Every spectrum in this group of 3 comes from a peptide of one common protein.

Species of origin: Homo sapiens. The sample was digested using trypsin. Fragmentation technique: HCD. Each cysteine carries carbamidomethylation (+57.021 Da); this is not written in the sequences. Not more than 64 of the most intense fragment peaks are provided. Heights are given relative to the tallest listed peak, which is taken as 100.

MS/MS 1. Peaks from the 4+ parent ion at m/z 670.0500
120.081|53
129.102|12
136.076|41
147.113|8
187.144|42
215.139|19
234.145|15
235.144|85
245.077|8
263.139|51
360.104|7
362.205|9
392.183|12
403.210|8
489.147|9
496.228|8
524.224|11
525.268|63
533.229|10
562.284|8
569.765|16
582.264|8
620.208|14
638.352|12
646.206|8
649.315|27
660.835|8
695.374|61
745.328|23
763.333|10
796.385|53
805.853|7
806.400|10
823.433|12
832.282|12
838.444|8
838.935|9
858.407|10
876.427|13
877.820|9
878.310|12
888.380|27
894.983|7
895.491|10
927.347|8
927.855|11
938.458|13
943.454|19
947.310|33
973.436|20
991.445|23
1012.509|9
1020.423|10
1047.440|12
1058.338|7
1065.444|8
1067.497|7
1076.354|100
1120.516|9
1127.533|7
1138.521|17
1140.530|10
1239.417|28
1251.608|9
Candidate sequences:
#1 EAQRDYLDFLDDEEDQGIYQSK - 0.99
Peaks accounted for: 525.27 is y4 | 695.37 is y6 | 120.08 is Imm-F | 263.14 is y4²⁺ | 136.08 is Imm-Y | 991.45 is b8 | 745.33 is b6-H2O | 973.44 is b8-H2O | 1138.52 is b9 | 569.77 is b9²⁺ | 234.15 is y2 | 938.46 is y8 | 876.43 is b7 | 638.35 is y5 | 823.43 is y7 | 392.18 is int(DYL) | 129.10 is y1-H2O | 858.41 is b7-H2O | 806.40 is y7-NH3 | 763.33 is b6 | 1020.42 is b17²⁺ | 362.21 is y3 | 1251.61 is b10 | 1120.52 is b9-H2O | 489.15 is int(DDEE) | 582.26 is b5-H2O | 403.21 is y7-H2O²⁺ | 245.08 is int(DE) | 496.23 is b8²⁺ | 147.11 is y1 | 1067.50 is y9 | 805.85 is b13²⁺ | 360.10 is int(DDE)

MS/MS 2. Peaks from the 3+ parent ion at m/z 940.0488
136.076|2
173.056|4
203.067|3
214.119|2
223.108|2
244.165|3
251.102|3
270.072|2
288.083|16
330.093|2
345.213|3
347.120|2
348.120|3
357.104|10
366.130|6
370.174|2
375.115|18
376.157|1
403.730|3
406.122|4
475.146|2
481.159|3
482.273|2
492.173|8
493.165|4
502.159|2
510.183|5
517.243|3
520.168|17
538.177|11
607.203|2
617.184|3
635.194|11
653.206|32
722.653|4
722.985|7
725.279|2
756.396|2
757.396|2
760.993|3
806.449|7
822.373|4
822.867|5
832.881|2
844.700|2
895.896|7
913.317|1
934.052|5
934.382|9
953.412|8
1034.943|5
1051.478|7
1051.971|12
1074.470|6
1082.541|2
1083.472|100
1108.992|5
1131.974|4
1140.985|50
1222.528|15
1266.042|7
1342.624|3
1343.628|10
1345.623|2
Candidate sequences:
#1 DGDSYDPYDFSDTEEEM[Oxidation]PQVHTPK - 0.99
Peaks accounted for: 1083.47 is y18²⁺ | 1140.99 is y19²⁺ | 653.21 is b6 | 375.12 is b4 | 520.17 is b5-H2O | 288.08 is b3 | 1222.53 is y20²⁺ | 1051.97 is y18-CH4SO²⁺ isotope | 635.19 is b6-H2O | 538.18 is b5 | 357.10 is b4-H2O | 934.38 is p-NH3³⁺ | 953.41 is y16²⁺ | 1051.48 is y18-CH4SO²⁺ | 1266.04 is y21²⁺ | 806.45 is y7 | 895.90 is y15²⁺ | 1074.47 is y18-H2O²⁺ | 366.13 is int(DSY) | 1034.94 is y17²⁺ | 1108.99 is y19-CH4SO²⁺ | 510.18 is a5 | 934.05 is p-H2O³⁺ | 173.06 is b2 | 822.37 is y14²⁺ | 1131.97 is y19-H2O²⁺ | 345.21 is y3 | 244.17 is y2 | 481.16 is int(DSYD) | 403.73 is y7²⁺ | 251.10 is int(SY) | 203.07 is int(DS) | 348.12 is int(DSY-H2O) | 725.28 is int(PYDFSD) | 270.07 is b3-H2O | 347.12 is a4 | 482.27 is y4 | 1082.54 is y9 | 223.11 is int(SY-CO) | 136.08 is Imm-Y | 913.32 is b8

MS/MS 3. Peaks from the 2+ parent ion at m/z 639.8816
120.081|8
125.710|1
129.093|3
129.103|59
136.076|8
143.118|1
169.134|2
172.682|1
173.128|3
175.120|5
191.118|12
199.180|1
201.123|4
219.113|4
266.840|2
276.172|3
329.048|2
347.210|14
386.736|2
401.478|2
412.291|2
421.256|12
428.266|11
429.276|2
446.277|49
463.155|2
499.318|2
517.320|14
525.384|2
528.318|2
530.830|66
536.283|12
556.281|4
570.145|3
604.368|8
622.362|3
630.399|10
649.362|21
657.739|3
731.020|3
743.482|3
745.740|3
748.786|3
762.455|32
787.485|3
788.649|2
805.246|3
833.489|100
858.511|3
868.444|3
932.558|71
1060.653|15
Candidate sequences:
#1 AFKVALLDVFR - 0.99
Peaks accounted for: 833.49 is y7 | 932.56 is y8 | 530.83 is y9²⁺ | 446.28 is b4 | 762.46 is y6 | 649.36 is y5 | 1060.65 is y9 | 347.21 is b3 | 536.28 is y4 | 421.26 is y3 | 191.12 is a2 | 428.27 is b4-H2O | 630.40 is b6 | 604.37 is y10²⁺ | 120.08 is Imm-F | 175.12 is y1 | 219.11 is b2 | 743.48 is b7 | 276.17 is int(FK) | 858.51 is b8 | 412.29 is int(KVAL)

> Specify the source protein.
DNA replication licensing factor MCM3 (MCM3, P25205).

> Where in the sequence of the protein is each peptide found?
EAQRDYLDFLDDEEDQGIYQSK (14-35), DGDSYDPYDFSDTEEEMPQVHTPK (701-724), AFKVALLDVFR (746-756).

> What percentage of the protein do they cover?
In residues: 57 of 808, or 7%.